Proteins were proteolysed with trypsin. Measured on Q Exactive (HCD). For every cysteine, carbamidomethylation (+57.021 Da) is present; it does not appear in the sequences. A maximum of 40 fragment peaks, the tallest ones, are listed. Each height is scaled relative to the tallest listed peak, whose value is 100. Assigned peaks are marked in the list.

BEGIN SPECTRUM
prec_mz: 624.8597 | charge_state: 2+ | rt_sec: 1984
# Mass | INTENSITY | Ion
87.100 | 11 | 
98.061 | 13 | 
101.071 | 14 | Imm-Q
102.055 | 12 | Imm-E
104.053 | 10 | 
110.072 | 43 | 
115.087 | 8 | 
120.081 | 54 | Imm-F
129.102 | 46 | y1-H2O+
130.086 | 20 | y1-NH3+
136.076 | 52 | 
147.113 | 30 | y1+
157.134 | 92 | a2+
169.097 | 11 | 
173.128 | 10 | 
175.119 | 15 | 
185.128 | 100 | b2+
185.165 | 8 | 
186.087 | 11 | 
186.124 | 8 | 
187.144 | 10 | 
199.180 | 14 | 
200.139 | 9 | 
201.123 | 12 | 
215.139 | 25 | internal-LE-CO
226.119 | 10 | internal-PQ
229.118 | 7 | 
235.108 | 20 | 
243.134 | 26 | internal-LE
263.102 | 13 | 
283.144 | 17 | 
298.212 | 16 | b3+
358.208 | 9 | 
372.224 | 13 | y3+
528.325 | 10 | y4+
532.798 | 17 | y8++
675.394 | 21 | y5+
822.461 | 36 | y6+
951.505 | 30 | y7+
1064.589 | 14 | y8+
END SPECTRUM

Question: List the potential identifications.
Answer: ALLEFFRPQK
Probability: 99%
Lower-ranked matches: n/a

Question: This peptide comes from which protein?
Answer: Cell division topological specificity factor (minE, B6EIV6), residues 2 to 11.

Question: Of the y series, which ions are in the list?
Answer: y1, y3, y4, y5, y6, y7 and y8.

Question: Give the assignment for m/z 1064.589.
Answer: m/z 1064.589, ion y8+, the last 8 residues (LEFFRPQK), charge 1+.

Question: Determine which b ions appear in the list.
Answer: b2 and b3.